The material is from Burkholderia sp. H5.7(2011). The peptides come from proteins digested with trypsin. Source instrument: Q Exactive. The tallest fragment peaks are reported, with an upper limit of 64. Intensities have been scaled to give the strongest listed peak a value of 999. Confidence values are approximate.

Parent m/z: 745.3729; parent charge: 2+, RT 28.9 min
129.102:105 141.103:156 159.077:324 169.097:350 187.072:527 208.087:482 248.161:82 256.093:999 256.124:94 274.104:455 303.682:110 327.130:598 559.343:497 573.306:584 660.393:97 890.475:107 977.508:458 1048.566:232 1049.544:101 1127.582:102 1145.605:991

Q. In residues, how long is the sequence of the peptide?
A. The peptide has 15 residues.

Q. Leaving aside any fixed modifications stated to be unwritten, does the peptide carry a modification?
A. Modifications to report: none.

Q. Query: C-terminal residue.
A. Lysine, written K.

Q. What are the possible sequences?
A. DASAPASTETPTLTK 0.99

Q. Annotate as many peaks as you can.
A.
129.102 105 y1-H2O
141.103 156 AP-CO internal
159.077 324 a2
169.097 350 AP internal
187.072 527 b2
208.087 482 n/a
248.161 82 y2
256.093 999 b3-H2O
256.124 94 n/a
274.104 455 b3
303.682 110 n/a
327.130 598 b4-H2O
559.343 497 y5
573.306 584 y11^2
660.393 97 y6
890.475 107 y8
977.508 458 y9
1048.566 232 y10
1049.544 101 n/a
1127.582 102 y11-H2O
1145.605 991 y11

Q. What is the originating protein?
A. Integration host factor subunit alpha (ihfA, A0A0J5X9D7, Burkholderia cepacia), residues 23 to 37.